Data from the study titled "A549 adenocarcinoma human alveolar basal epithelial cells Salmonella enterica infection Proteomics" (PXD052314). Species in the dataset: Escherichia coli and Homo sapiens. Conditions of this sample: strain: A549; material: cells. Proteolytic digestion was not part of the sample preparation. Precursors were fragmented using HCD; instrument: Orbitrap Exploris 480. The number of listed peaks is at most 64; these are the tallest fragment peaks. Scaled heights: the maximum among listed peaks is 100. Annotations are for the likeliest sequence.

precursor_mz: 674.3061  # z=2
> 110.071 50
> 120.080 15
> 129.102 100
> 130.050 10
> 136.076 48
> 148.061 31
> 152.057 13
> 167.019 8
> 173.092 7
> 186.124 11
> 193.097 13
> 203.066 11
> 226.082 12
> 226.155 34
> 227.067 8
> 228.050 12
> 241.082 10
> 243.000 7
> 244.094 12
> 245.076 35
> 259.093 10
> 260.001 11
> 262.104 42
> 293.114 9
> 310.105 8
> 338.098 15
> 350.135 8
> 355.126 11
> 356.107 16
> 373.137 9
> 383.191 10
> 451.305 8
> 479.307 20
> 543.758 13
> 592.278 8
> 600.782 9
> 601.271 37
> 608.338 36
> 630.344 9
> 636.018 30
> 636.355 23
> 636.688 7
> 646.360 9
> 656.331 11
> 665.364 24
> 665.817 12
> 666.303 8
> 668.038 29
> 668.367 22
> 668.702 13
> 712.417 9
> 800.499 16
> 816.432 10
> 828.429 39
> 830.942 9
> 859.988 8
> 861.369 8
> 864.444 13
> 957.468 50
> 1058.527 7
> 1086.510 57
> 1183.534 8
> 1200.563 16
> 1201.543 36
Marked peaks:
148.06	y1+
262.10	y2+
226.16	b2+
608.34	b6+
665.36	b7+
828.43	b8+
957.47	b9+
1086.51	b10+
543.76	b10++
1200.56	b11+
600.78	b11++
130.05	y1-H2O+
244.09	y2-H2O+
245.08	y2-NH3+
373.14	y3-H2O+
1183.53	b11-NH3+
186.12	internal KG
241.08	internal EE-H2O
259.09	internal EE
293.11	internal YE
350.14	internal EGY
383.19	internal GPVE
136.08	immonium Y
Match: PKGPVEGYEENE - 0.99
PTMs: none
Molecular formula: C58H86N14O23
Mass error: -1.0 ppm
Explained intensity: 44%
Bond coverage: 7 of 11
Order taken from the database: P1-K2, G3-E6